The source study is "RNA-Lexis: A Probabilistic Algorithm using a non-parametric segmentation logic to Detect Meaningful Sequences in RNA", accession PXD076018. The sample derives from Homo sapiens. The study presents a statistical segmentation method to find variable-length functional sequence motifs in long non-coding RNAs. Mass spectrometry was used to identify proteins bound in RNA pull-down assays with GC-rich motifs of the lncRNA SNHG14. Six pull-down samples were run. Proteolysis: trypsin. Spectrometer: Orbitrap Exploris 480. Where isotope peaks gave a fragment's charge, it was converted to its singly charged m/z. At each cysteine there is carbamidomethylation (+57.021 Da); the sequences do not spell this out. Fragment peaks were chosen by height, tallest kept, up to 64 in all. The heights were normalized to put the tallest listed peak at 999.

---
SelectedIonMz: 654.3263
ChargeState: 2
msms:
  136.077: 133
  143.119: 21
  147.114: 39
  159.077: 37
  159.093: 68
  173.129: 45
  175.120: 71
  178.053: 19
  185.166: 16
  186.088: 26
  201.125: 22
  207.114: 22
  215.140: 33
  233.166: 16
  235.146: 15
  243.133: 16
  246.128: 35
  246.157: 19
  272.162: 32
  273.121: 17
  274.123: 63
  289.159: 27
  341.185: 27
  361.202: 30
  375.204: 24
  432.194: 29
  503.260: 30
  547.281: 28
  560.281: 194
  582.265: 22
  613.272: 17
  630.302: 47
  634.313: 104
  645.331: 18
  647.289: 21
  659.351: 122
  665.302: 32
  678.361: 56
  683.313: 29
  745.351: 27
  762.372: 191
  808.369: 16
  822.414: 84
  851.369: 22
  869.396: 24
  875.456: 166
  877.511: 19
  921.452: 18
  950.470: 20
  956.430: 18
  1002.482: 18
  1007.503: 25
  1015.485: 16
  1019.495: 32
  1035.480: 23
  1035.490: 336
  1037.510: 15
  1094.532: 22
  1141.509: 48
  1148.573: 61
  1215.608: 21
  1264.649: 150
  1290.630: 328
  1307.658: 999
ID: SAICIQSWWR selected as M+1, probability 90%
Elemental formula: C59H87N17O15S | Monoisotopic mass: 1305.6288 Da | Intensity explained: 20% | Precursor neutral mass: 1306.638 Da (M+1 peak) | Stretches of unproven order: S1-A2
Ion assignments: 159.077 b2, 159.093 immonium W, 175.120 y1, 272.162 b3, 361.202 y2, 432.194 b4, 547.281 y3, 634.313 y4, 745.351 y5-NH3, 762.372 y5, 875.456 y6, 1035.480 y7, 1148.573 y8